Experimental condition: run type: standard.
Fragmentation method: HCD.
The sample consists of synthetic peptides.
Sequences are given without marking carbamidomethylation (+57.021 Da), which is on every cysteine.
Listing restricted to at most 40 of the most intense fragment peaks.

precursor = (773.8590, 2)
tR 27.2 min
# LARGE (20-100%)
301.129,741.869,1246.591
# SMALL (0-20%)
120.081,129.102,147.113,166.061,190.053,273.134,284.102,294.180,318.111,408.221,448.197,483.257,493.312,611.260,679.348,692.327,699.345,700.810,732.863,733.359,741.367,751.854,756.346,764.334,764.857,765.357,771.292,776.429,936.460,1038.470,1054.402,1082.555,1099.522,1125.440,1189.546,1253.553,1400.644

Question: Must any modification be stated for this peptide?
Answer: Nope.

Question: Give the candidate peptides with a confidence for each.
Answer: YHFYCPGEAKFK
Confidence: 99%
Also possible: none in contention

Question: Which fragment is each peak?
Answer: 301.129 -> b2 | 1246.591 -> y10 | 448.197 -> b3 | 692.327 -> y11++ | 1099.522 -> y9 | 765.357 -> parent-H2O++ M+1 | 776.429 -> y7 | 764.857 -> parent-H2O++ | 294.180 -> y2 | 936.460 -> y8 | 129.102 -> y1-H2O | 771.292 -> b5 | 273.134 -> a2 | 147.113 -> y1 | 700.810 -> b11++ | 493.312 -> y4 | 483.257 -> int(PGEAK) | 611.260 -> b4 | 1125.440 -> b9 | 1054.402 -> b8 | 120.081 -> imm. F

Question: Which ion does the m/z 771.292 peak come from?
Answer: m/z 771.292 is identified as b5, representing the first 5 residues (YHFYC), charge 1+.